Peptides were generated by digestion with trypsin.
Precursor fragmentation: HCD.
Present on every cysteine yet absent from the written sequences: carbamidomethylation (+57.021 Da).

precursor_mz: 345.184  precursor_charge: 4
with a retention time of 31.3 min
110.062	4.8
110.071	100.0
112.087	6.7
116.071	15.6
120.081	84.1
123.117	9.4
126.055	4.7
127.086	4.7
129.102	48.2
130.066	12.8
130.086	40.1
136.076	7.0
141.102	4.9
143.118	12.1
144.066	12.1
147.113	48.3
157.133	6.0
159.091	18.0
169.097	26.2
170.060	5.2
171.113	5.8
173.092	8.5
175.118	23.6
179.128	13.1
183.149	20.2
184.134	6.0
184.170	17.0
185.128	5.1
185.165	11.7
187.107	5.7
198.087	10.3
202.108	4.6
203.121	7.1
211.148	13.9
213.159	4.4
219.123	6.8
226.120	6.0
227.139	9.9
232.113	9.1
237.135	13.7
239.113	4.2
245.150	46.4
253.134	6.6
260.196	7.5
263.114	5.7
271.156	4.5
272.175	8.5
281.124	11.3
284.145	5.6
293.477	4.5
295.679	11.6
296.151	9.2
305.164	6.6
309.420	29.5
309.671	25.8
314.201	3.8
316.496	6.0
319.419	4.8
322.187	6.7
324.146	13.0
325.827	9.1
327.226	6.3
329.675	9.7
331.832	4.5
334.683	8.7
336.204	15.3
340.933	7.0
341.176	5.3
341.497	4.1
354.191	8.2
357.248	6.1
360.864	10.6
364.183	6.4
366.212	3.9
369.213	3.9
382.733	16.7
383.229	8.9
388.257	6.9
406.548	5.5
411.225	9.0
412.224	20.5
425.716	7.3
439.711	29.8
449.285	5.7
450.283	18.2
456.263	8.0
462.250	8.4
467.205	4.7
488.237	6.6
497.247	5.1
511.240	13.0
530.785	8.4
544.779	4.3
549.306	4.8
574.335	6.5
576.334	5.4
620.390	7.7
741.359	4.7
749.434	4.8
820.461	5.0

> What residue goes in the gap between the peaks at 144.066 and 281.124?
Measured gap 137.058 versus residue mass 137.059: a match to histidine (H).

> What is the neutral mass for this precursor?
Result 1376.707 Da; calc: (m/z − 1.00728) × 4.

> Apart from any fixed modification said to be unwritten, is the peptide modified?
Yes, this peptide has acetylation on the N-terminus.

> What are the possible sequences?
[Acetyl]-THWFHRNPLK
Match confidence: firm

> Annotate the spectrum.
110.071: immonium H | 112.087: immonium R-NH3 | 116.071: a1+ | 120.081: immonium F | 129.102: y1-H2O+ | 130.086: y1-NH3+ | 144.066: b1+ | 147.113: y1+ | 159.091: immonium W | 179.128: y3++ | 260.196: y2+ | 263.114: b2-H2O+ | 281.124: b2+ | 309.420: y9++++ | 309.671: y9++++ isotope | 314.201: y5++ | 340.933: precursor-NH3++++ | 357.248: y3+ | 382.733: y6++ | 412.224: y9+++ | 456.263: y7++ | 467.205: b3+ | 511.240: b7++ | 549.306: y8++